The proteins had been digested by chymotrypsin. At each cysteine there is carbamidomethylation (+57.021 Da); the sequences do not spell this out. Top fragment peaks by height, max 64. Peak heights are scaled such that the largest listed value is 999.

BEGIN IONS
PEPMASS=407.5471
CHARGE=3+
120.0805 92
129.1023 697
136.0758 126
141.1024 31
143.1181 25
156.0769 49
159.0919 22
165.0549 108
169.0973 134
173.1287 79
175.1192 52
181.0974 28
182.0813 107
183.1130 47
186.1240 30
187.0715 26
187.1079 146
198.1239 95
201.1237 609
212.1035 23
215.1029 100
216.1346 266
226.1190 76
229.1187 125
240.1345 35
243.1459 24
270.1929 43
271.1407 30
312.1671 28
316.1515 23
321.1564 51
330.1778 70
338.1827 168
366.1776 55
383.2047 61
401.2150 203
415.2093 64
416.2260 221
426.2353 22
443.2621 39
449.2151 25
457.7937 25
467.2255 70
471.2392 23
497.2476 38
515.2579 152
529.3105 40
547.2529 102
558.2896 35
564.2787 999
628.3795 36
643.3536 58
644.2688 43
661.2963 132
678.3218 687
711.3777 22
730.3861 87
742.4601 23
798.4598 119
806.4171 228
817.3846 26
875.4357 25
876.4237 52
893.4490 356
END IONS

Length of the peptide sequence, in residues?
The peptide has 10 residues.

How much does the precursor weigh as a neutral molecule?
1219.619 Da; that is (m/z − 1.00728) times 3.

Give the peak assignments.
{"y1": 182.0813, "y2": 338.1827, "y3": 467.2255, "y4": 564.2787, "y5": 678.3218, "y6": 806.4171, "y7": 893.4490, "b2": 215.1029, "y2-NH3": 321.1564, "y3-H2O": 449.2151, "y4-NH3": 547.2529, "y5-NH3": 661.2963, "y7-H2O": 875.4357, "y7-NH3": 876.4237, "a2": 187.1079, "LS-CO internal": 173.1287, "LS-H2O internal": 183.1130, "SK-H2O internal": 198.1239, "LS internal": 201.1237, "NP internal": 212.1035, "SK internal": 216.1346, "DL internal": 229.1187, "KN internal": 243.1459, "SKN-H2O internal": 312.1671, "DLS internal": 316.1515, "SKN internal": 330.1778, "PER internal": 383.2047, "LSKN internal": 443.2621, "NPER internal": 497.2476, "immonium Y": 136.0758}

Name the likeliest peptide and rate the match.
VDLSKNPERY
Posterior probability: 99%
Runners-up: none